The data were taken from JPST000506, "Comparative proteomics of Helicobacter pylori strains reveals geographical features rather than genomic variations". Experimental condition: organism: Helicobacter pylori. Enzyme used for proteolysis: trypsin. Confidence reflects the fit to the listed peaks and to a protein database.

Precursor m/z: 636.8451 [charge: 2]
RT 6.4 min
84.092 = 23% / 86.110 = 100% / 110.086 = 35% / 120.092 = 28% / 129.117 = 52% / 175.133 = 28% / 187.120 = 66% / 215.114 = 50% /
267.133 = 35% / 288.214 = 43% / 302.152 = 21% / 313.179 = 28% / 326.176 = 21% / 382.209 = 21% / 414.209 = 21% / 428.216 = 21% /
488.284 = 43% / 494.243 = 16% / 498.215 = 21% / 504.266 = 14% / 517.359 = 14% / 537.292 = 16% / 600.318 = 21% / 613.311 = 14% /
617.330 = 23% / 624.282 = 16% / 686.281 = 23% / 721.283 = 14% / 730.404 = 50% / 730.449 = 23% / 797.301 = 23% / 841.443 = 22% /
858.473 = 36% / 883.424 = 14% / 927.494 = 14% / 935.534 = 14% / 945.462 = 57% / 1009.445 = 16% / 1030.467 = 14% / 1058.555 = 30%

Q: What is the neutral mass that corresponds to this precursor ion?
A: The value is 1271.676 Da, the product of (m/z − 1.00728) and 2.

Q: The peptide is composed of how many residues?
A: Residue count: 11.

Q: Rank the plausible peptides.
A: DVLSQLEAELR
Reliability: confident

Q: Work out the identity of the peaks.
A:
* 129.117 = R immonium
* 730.404 = y(6)+
* 288.214 = y(2)+
* 488.284 = y(4)+
* 858.473 = y(7)+
* 1058.555 = y(9)+
* 617.330 = y(5)+
* 841.443 = y(7)-NH3+
* 600.318 = y(5)-NH3+
* 927.494 = y(8)-H2O+

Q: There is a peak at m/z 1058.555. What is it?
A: The signal at m/z 1058.555 is annotated y(9)+: the last 9 residues (LSQLEAELR), charge 1+.

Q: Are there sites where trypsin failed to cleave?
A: Missed sites: 0.